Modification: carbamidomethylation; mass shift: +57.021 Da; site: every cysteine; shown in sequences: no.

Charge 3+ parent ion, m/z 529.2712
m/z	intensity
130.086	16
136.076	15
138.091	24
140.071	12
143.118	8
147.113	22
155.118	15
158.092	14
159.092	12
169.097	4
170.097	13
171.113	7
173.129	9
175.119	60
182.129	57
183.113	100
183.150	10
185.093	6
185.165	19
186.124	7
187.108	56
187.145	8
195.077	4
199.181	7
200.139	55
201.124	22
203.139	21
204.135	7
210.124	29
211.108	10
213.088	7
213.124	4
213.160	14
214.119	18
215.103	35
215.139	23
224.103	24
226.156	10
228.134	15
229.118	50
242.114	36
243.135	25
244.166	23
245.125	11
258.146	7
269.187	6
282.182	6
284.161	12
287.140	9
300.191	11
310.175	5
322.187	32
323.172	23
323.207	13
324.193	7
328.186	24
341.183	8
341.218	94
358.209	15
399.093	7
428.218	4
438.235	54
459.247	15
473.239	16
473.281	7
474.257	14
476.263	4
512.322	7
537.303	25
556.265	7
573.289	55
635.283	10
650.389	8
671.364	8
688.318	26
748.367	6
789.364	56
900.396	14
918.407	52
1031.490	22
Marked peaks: 175.119 is y1 +R, 322.187 is y2 +F, 459.247 is y3 +H, 573.289 is y4 +N, 688.318 is y5 +D, 789.364 is y6 +T, 918.407 is y7 +E, 1031.490 is y8 +L, 228.134 is b2 +QV, 341.218 is b3 +I, 158.092 is y1-NH3, 556.265 is y4-NH3, 900.396 is y7-H2O, 210.124 is b2-H2O, 211.108 is b2-NH3, 323.207 is b3-H2O, 324.193 is b3-NH3, 438.235 is b4-H2O, 537.303 is b5-H2O, 650.389 is b6-H2O, 200.139 is a2, 185.165 is int. VI-CO, 187.108 is int. DV-CO, 201.124 is int. ID-CO, 213.160 is int. VI, 215.103 is int. DV, 215.139 is int. LE-CO, 229.118 is int. ID, 243.135 is int. LE, 328.186 is int. VID
Sequence: QVIDVLETDNHFR (confidence 0.99)
Mods: none | Chemical formula: C69H108N20O23 | Precursor mass error: +1.4 ppm | Bond coverage: 10 of 12 | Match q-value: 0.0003 | Measured neutral mass: 1584.792 Da | Residues whose order the peaks leave open: Q1-V2, D4-V5

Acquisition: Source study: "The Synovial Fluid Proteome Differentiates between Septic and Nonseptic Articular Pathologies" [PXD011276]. The biological material was derived from Equus caballus. Sample conditions: material: synovial fluid; health: healthy; collection: post mortem, abattoir; extract: ProteoMiner low-abundance protein enrichment, on-bead tryptic digest. Digested with trypsin. The instrument was Q Exactive.